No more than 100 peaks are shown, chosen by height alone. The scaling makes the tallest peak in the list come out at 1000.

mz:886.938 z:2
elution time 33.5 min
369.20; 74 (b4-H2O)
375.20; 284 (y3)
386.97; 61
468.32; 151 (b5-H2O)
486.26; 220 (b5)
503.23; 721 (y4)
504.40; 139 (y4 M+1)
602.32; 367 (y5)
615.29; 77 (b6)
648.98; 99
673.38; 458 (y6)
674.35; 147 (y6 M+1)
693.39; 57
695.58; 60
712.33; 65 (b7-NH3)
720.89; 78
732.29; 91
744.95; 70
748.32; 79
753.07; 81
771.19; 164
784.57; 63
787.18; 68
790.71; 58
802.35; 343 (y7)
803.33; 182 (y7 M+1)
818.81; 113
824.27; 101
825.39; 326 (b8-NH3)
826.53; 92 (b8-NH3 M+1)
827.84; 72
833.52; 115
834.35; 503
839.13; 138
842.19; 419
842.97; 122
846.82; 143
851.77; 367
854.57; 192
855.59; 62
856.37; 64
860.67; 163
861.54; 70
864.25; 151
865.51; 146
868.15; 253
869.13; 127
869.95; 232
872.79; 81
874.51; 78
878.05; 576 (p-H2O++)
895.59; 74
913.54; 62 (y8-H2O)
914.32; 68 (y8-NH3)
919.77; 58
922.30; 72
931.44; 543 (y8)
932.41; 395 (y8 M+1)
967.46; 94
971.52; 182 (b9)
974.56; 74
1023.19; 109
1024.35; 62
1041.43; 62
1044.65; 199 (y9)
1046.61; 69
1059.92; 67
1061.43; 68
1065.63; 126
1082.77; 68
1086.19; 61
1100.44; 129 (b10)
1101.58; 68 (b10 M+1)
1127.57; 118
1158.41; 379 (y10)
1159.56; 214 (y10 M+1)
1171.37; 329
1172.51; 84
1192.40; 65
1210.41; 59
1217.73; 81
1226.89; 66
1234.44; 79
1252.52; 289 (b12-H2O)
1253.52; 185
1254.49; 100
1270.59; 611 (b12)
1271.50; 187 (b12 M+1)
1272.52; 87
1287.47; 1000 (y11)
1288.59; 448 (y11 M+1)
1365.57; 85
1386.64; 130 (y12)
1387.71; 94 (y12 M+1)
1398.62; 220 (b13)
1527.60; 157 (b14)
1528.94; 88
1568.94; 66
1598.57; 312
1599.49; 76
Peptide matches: {"VN[+0.9840]ATVENIEEAVQEAR": "90%"}
Molecular formula: C73H121N21O30
Monoisotopic mass: 1771.8588 Da
Cleavages seen: 11 of 15
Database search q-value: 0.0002
Residues whose order the peaks leave open: V1-T4, A15-R16

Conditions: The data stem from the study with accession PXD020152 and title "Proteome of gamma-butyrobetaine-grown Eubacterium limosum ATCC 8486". The sample derives from Eubacterium limosum. Sample details: strain: ATCC 8486; genome: CP019962.1; material: cells; treatment: gamma-butyrobetaine as growth substrate; dose: 50 mM; medium: defined anaerobic low salt medium. Digested with trypsin. The instrument was Orbitrap Fusion. The fragment scans are low resolution (about ±0.5 m/z).